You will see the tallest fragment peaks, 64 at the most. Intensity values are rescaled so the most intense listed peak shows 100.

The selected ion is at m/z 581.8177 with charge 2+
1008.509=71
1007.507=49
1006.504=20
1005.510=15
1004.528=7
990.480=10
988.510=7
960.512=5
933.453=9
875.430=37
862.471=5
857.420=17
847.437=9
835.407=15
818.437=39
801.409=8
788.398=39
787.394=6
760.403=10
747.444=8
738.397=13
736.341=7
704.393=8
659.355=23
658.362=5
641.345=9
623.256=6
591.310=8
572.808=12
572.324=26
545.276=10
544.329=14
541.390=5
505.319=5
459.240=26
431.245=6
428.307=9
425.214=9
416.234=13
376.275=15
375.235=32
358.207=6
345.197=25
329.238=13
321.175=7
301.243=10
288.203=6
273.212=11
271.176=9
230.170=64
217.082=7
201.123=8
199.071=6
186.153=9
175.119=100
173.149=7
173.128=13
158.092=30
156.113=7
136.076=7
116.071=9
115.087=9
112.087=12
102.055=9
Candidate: (tmt)-DNLSESLR
How sure: 0.99
Could also be: none
Mods: a TMT 6/10/11-plex tag on the N-terminus; Formula: C45[13C]4H84N13[15N]O18; Theoretical neutral mass: 1161.6193 Da; Precursor mass error: +1.4 ppm; Bond coverage: 7 of 7; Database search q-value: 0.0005; Protein match: Utrophin (Utrn, G3V7L1); Location: 2148-2155; Protein's organism: Rattus norvegicus
Assignments: {"Imm-E": 102.06, "Imm-R-NH3": 112.09, "y1-NH3": 158.09, "internal LS-CO": 173.13, "y1": 175.12, "internal SE-H2O": 199.07, "internal LS": 201.12, "internal SE": 217.08, "cleaved tag": 230.17, "y2-NH3": 271.18, "y2": 288.20, "b1": 345.20, "y3-NH3": 358.21, "y3": 375.24, "a2": 431.25, "b2": 459.24, "a3": 544.33, "b3": 572.32, "prec-H2O++": 572.81, "y5": 591.31, "b4-H2O": 641.35, "b4": 659.36, "y6": 704.39, "a5": 760.40, "b5": 788.40, "y7-NH3": 801.41, "y7": 818.44, "a6": 847.44, "b6-H2O": 857.42, "b6": 875.43, "b7": 988.51}

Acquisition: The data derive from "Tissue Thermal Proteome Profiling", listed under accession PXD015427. Organism: Rattus norvegicus. Proteolytic enzyme: trypsin. Fragmentation by HCD; spectra measured on Q Exactive.